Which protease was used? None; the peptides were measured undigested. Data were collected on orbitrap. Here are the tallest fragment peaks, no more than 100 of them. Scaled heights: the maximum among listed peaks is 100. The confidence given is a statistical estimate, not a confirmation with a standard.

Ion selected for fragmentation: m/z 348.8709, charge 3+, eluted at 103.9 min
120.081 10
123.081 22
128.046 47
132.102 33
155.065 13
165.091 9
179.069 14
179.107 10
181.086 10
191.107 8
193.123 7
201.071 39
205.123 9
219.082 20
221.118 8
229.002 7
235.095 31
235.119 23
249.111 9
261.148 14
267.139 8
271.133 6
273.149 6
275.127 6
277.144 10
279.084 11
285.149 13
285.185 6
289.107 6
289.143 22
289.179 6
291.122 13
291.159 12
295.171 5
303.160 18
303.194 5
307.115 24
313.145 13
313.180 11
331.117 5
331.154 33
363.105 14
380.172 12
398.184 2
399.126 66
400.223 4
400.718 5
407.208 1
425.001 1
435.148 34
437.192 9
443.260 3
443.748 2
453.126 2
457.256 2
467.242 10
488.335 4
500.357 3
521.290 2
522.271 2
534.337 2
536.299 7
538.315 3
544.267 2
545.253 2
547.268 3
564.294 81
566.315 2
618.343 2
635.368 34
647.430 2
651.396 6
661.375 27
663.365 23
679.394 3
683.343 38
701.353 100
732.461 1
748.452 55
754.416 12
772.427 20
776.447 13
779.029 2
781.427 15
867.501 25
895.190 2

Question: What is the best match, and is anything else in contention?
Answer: HPYFRVLL
Confidence: very strong

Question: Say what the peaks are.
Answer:
701.353 → b5
683.343 → b5-H2O
132.102 → y1
235.119 → b2
380.172 → b3-H2O
120.081 → F immonium
400.718 → b6^2+
500.357 → y4
398.184 → b3
545.253 → b4
457.256 → b7^2+
647.430 → y5

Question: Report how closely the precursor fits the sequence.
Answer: Theoretical m/z = 348.8712, thus error = -0.7 ppm.

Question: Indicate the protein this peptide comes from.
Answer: Interferon-induced GTP-binding protein Mx2 (MX2, P20592), residues 353 to 360.

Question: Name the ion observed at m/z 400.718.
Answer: Ion: b6^2+. m/z: 400.718. Corresponds to the first 6 residues (HPYFRV), charge 2+.

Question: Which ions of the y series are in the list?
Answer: y1, y4 and y5.